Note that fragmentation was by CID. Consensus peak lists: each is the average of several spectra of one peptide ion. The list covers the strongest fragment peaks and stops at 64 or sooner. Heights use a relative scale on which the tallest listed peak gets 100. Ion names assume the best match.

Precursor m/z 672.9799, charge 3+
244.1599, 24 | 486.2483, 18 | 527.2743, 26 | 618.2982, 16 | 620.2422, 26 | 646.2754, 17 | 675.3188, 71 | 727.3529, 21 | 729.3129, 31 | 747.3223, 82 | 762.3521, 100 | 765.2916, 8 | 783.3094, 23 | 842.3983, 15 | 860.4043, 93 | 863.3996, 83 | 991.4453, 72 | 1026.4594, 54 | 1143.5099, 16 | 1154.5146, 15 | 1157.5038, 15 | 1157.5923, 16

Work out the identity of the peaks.
762.3521 -> y8; 860.4043 -> b7; 863.3996 -> y9; 747.3223 -> b6; 991.4453 -> b8; 675.3188 -> y7; 1026.4594 -> y10; 729.3129 -> b6-H2O; 244.1599 -> y2; 486.2483 -> b4; 646.2754 -> b5; 618.2982 -> y6; 1157.5038 -> y11; 842.3983 -> b7-H2O; 1154.5146 -> b9

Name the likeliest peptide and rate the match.
KEDIC[Carbamidomethyl]TIMYTSGTTGDPK
Assignment confidence: 0.99

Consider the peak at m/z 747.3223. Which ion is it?
At m/z 747.3223: b6, corresponding to the first 6 residues (KEDICT), charge 1+.

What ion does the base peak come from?
What appears at m/z 762.3521 is y8, namely the last 8 residues (SGTTGDPK), charge 1+.

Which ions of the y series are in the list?
y2, y6, y7, y8, y9, y10 and y11.

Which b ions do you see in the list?
b4, b5, b6, b7, b8 and b9.